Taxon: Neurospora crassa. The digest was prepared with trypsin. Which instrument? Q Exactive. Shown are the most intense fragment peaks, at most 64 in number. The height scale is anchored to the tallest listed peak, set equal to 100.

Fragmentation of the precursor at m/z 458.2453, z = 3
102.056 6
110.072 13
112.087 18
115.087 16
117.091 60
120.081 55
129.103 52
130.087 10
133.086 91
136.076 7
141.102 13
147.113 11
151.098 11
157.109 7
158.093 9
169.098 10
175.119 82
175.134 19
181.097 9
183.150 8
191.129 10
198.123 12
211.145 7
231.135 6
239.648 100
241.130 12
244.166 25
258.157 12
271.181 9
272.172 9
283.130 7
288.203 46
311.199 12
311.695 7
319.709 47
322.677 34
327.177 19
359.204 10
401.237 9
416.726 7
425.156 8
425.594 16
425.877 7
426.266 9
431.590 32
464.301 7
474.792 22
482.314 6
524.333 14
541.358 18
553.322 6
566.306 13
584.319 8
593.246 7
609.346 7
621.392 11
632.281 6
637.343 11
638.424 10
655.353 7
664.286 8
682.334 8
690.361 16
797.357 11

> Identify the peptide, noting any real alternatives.
TRS[Phospho]PAAAPPIRR
Chance of being right: 0.99

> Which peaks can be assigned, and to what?
imm(R-NH3) = 112.087, y(1)-H2O = 157.109, y(1)-NH3 = 158.093, y(1) = 175.119, b(2)-NH3 = 241.130, b(2) = 258.157, y(4)^2 = 271.181, y(5)-NH3^2 = 311.199, y(5)^2 = 319.709, b(3)-H3PO4 = 327.177, b(3) = 425.156, y(8)^2 = 426.266, int. PPIR = 464.301, y(9)^2 = 474.792, y(4)-NH3 = 524.333, y(4) = 541.358, b(6)-H3PO4 = 566.306, b(5) = 593.246, b(7)-H3PO4 = 637.343, b(6) = 664.286